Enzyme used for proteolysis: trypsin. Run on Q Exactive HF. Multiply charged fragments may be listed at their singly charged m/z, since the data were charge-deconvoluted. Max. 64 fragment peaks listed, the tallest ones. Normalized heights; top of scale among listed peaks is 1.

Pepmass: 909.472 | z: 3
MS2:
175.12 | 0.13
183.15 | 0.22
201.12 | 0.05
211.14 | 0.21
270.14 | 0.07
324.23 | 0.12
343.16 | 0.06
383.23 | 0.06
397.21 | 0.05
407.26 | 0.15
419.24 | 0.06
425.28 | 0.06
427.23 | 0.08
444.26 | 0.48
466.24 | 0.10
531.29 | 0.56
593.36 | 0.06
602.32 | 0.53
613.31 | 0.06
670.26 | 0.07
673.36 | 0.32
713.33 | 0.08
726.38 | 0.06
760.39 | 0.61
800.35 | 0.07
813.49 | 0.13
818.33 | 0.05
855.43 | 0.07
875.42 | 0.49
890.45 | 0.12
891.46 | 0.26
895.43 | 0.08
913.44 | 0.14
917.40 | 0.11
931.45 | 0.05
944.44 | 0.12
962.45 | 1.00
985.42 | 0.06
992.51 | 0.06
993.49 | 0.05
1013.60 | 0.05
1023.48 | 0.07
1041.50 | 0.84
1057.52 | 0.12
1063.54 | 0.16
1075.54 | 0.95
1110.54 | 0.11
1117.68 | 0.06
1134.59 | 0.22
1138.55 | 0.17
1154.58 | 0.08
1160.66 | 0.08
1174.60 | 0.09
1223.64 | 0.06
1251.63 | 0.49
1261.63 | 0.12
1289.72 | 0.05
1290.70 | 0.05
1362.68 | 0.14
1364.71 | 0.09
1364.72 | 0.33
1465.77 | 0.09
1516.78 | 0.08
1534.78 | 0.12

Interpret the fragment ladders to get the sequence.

The precursor ion (m/z 909.472, charge 3+) has a neutral mass of 2725.394 Da.

y series read C-terminus first; origin at water plus a proton (19.018):
y1 175.12: +156.10 = R
y? 444.26: +269.14 = a gap (residues unknown)
y? 531.29: +87.03 = S
y? 602.32: +71.03 = A
y? 673.36: +71.04 = A
y? 760.39: +87.03 = S
y? 875.42: +115.03 = D
y? 962.45: +87.03 = S
y? 1075.54: +113.09 = L/I
y? 1174.60: +99.06 = V
y? 1261.63: +87.03 = S
y? 1362.68: +101.05 = T
Subtracting the last y ion from MH+: 1363.72 = a gap (residues unknown)

b ladder (N-terminus first), start = proton (1.007):
b? 713.33: +712.32 = a gap (residues unknown)
b? 800.35: +87.02 = S
b? 913.44: +113.09 = L/I
b? 1041.50: +128.06 = Q
b? 1138.55: +97.05 = P
b? 1251.63: +113.08 = L/I
b? 1364.72: +113.09 = L/I
b? 1465.77: +101.05 = T

From these steps alone: [712.32]SLQPLLTSVLSDSAAS[269.14]R. L is written for L/I.

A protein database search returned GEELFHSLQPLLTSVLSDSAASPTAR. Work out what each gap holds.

GEELFH weighs 712.318, for the gap of 712.32.
PTA weighs 269.138, for the gap of 269.14.
The whole peptide comes to 2725.392 Da, against 2725.394 measured.

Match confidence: near certain
Identified fragments: y(1) 175.12, y(4) 444.26, y(5) 531.29, y(6) 602.32, y(7) 673.36, y(8) 760.39, y(9) 875.42, y(10) 962.45, y(11) 1075.54, y(12) 1174.60, y(13) 1261.63, y(14) 1362.68, b(6) 713.33, b(7) 800.35, b(8) 913.44, b(9) 1041.50, b(10) 1138.55, b(11) 1251.63, b(12) 1364.72, b(13) 1465.77, y(4)-NH3 427.23, y(10)-H2O 944.44, y(11)-H2O 1057.52, b(8)-H2O 895.43, b(9)-H2O 1023.48, b(14)-H2O 1534.78, a(11) 1223.64, internal PL-CO 183.15, internal SL 201.12, internal PL 211.14, internal PTA 270.14, internal PLL 324.23, internal PLLT 425.28, internal HSLQ 466.24